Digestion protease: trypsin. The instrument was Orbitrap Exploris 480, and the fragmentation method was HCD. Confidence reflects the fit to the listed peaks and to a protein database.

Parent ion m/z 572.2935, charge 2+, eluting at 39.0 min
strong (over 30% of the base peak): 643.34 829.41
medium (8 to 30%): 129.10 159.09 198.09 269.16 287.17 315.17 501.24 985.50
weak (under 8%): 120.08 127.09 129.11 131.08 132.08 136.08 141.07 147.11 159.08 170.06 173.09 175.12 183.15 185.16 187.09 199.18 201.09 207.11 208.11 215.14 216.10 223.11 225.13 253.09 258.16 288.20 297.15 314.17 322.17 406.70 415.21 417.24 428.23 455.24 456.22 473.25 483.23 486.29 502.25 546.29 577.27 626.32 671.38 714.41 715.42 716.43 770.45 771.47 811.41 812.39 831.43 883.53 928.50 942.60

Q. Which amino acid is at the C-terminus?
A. That is arginine (R).

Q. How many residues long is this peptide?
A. 10 residues long.

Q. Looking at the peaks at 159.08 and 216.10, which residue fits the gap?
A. Subtraction gives 57.02, which matches the residue mass of glycine (G) (57.02).

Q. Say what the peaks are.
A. {"175.12": "y1 +R", "288.20": "y2 +L", "417.24": "y3 +E", "546.29": "y4 +E", "643.34": "y5 +P", "322.17": "y5^2", "829.41": "y6 +W", "415.21": "y6^2", "928.50": "y7 +V", "985.50": "y8 +G", "159.08": "b2 +GT", "216.10": "b3 +G", "315.17": "b4 +V", "501.24": "b5 +W", "626.32": "y5-NH3", "811.41": "y6-H2O", "812.39": "y6-NH3", "406.70": "y6-NH3^2", "141.07": "b2-H2O", "198.09": "b3-H2O", "297.15": "b4-H2O", "483.23": "b5-H2O", "131.08": "a2", "287.17": "a4", "473.25": "a5", "129.11": "imm R", "159.09": "imm W"}

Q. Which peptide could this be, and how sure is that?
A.
#1 GTGVWPEELR [0.99]

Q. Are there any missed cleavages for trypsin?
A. Count: 0.

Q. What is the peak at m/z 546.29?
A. The signal at m/z 546.29 is annotated y4: the last 4 residues (EELR), charge 1+.

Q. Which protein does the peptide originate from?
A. Ubiquitin carboxyl-terminal hydrolase cyk-3 (cyk-3, Q8WT44), residues 531 to 540.

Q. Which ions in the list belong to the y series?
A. y1, y2, y3, y4, y5, y6, y7 and y8.